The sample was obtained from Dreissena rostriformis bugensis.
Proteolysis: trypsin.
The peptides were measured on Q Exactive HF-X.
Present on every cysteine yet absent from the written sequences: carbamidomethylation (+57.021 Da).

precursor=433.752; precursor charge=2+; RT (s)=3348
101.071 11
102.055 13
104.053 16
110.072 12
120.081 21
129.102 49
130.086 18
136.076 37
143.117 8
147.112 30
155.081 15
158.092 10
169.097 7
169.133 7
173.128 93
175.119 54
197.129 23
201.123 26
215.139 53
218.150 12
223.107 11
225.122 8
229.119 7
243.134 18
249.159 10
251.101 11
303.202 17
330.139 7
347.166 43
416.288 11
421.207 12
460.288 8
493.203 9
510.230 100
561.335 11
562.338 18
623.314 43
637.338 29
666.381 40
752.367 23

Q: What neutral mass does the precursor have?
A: Neutral mass = 2 × (m/z − 1.00728) = 865.489 Da.

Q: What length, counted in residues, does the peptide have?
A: 8 residues in total.

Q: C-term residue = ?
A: Lysine, i.e. K.

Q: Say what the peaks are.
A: 147.11 y1, 303.20 y3, 416.29 y4, 666.38 y6, 201.12 b2, 129.10 y1-H2O, 130.09 y1-NH3, 173.13 a2, 421.21 int SYIG, 136.08 immonium Y

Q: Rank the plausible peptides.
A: TVSYIGVK
Match probability: 0.99
Other contenders: none found

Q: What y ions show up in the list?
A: y1, y3, y4 and y6.

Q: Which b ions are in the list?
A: b2.

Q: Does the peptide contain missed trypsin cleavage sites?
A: None present.